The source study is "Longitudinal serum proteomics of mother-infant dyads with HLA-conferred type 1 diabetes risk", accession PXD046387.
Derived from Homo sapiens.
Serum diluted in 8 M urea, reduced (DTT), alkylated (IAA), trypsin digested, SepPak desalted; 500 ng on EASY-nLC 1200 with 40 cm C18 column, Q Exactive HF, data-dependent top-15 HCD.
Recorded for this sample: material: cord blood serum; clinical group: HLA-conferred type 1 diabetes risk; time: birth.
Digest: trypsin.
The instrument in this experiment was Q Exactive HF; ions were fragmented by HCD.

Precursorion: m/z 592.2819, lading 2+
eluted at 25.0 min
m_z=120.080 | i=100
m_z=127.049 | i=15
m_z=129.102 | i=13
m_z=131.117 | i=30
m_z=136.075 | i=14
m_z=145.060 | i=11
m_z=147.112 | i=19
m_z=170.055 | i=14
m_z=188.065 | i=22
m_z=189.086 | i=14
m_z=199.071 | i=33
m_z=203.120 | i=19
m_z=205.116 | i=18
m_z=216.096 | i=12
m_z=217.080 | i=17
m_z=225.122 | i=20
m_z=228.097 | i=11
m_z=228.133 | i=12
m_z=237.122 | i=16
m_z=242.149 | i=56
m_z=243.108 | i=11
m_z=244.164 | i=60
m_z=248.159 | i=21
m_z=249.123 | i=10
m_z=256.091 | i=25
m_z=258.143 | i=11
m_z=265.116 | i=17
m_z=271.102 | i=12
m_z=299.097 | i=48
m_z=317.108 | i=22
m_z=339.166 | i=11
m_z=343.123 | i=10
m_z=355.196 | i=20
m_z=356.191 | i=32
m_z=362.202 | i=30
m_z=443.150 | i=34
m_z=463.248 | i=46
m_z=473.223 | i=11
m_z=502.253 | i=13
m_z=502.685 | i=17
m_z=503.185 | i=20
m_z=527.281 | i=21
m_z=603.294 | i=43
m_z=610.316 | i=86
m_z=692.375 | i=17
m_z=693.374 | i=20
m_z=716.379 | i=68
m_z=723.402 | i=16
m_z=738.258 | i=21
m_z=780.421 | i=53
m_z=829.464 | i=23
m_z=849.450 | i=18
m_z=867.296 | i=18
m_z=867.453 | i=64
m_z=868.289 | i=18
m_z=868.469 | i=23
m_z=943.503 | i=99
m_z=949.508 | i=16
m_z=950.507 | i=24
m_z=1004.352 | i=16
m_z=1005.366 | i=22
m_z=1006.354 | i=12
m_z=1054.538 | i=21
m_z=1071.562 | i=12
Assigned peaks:
147.112 y1
248.159 y2
362.202 y3
463.248 y4
610.316 y5
723.402 y6
780.421 y7
867.453 y8
188.065 b2
317.108 b3
129.102 y1-H2O
849.450 y8-H2O
170.055 b2-H2O
299.097 b3-H2O
443.150 b5-H2O
258.143 int. SGI
120.080 imm F
Proposed sequence: (carb)-GSESGIFTNTK
Probability: 85%
Molecular formula: C49H78N14O20
Matched intensity: 37%
Backbone bonds with an ion: 9 of 10
Protein match: Fibrinogen alpha chain (FGA, P02671)
Order not shown by the fragments: G1-S2